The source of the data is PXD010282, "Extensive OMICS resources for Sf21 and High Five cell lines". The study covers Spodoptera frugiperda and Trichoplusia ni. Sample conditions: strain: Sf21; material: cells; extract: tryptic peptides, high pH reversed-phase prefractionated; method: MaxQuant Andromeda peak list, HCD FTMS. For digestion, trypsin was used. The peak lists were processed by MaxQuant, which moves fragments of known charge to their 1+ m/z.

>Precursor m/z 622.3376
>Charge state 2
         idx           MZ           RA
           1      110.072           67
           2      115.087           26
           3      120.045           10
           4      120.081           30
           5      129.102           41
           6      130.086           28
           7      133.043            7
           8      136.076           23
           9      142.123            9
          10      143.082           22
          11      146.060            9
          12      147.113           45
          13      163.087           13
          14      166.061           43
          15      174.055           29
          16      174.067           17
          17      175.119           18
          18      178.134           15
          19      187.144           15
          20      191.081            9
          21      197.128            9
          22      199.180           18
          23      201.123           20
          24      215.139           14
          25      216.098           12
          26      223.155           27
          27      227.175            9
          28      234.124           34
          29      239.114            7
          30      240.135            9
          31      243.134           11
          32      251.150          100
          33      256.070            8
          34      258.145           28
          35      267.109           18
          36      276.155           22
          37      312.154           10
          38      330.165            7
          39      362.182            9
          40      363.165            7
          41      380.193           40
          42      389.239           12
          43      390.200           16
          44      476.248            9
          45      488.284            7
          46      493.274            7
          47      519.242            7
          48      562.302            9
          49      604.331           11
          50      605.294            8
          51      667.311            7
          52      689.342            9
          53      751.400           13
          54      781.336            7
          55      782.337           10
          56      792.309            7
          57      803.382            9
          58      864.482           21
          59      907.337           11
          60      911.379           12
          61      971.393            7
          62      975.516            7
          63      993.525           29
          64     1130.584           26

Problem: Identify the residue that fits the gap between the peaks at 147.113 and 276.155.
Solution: Delta = 129.042; match: glutamate (E) (residue mass 129.043).

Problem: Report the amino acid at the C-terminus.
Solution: Lysine [K].

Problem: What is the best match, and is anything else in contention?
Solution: LHELFSQIEK
Assignment confidence: almost certain, 99%
Competing matches: n/a

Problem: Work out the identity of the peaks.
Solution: {"251.150": "b2", "110.072": "immonium H", "147.113": "y1", "129.102": "y1-H2O", "380.193": "b3", "120.081": "immonium F", "993.525": "y8", "130.086": "y1-NH3", "258.145": "y2-H2O", "223.155": "a2", "1130.584": "y9", "276.155": "y2", "864.482": "y7", "267.109": "HE internal", "390.200": "ELF internal", "215.139": "EL-CO internal", "751.400": "y6", "216.098": "SQ internal", "389.239": "y3", "604.331": "y5", "243.134": "EL internal", "362.182": "b3-H2O", "476.248": "b8-NH3 2+", "239.114": "HE-CO internal", "493.274": "b4", "363.165": "FSQ internal", "975.516": "y8-H2O"}

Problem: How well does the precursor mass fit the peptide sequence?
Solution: From the calculated m/z, 622.3377, an error of -0.2 ppm follows.

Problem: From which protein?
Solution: WD repeat-containing protein 37 (LOC118275627, A0A2H1VSM3, Spodoptera frugiperda), residues 39 to 48 (not unique: other genes encoding it, 1).

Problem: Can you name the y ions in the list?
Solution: y1, y2, y3, y5, y6, y7, y8 and y9.